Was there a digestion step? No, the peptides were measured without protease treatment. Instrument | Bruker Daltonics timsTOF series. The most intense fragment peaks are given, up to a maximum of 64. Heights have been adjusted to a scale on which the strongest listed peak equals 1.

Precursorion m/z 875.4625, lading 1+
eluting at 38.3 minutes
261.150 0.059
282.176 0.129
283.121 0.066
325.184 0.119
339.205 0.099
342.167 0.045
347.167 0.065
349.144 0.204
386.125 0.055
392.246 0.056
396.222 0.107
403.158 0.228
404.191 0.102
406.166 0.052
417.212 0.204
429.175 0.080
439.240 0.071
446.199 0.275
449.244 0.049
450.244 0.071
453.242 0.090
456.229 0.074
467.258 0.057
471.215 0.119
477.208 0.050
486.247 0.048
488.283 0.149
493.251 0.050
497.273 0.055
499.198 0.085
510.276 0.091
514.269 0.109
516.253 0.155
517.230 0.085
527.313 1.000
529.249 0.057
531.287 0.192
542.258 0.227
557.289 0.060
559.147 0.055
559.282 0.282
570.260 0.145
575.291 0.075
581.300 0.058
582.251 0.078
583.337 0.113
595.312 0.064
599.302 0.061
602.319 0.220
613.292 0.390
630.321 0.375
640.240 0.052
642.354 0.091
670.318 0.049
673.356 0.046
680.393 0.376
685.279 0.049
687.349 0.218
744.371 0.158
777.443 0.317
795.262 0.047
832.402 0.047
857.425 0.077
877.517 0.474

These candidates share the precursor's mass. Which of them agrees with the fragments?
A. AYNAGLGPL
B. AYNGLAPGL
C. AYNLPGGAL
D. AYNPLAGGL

Which one? D, AYNPLAGGL.

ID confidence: high, 98%
Annotated peaks:
int PLA 282.176
int NPL 325.184
int PLAG 339.205
b3 349.144
int NPLA 396.222
b4-NH3 429.175
b4 446.199
y6 527.313
a5 531.287
b5-NH3 542.258
b5 559.282
a6 602.319
b6-NH3 613.292
b6 630.321
b7-NH3 670.318
b7 687.349
b8 744.371
precursor-H2O 857.425